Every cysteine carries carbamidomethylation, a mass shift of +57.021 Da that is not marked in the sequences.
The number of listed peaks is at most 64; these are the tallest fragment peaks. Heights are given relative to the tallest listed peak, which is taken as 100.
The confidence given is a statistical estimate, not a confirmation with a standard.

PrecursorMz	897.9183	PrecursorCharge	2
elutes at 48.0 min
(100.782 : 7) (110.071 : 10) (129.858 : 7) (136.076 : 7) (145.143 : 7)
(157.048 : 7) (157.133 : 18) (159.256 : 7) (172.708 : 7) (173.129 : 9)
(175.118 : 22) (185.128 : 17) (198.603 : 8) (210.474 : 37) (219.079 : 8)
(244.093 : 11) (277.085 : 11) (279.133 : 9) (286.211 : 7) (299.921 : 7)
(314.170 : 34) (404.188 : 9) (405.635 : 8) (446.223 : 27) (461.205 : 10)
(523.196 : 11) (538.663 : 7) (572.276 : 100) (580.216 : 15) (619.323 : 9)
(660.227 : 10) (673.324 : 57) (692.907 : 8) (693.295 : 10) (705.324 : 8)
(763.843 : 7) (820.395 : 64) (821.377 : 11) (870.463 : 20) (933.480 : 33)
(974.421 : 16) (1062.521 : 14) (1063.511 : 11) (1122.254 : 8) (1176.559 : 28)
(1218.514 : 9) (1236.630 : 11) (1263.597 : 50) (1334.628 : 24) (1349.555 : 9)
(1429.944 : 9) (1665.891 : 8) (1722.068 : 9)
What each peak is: y6 572.28, y8 820.40, y7 673.32, y12 1263.60, b3 314.17, y9 933.48, y11 1176.56, y13 1334.63, y1 175.12, a2 157.13, b2 185.13, y10 1062.52, int NE 244.09, int EM[+15.9949] 277.09, b4 461.21, y4 404.19, int M[+15.9949]A 219.08
ID: ALEM[+15.9949]ASNELFTPAGGDR
Chance of being right: 0.99
Alternatives: none
Modified residues: oxidation on M4; Monoisotopic mass: 1793.8254 Da; Precursor error: -1.9 ppm; Intensity explained: 58%; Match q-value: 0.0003; Neutral mass: 1793.822 Da

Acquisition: The sample material stems from Actinia fragacea. Sample details: material: nematocysts; extract: SDT buffer protein extract, trypsin digest. Digestion was done with trypsin. Recorded on Q Exactive HF.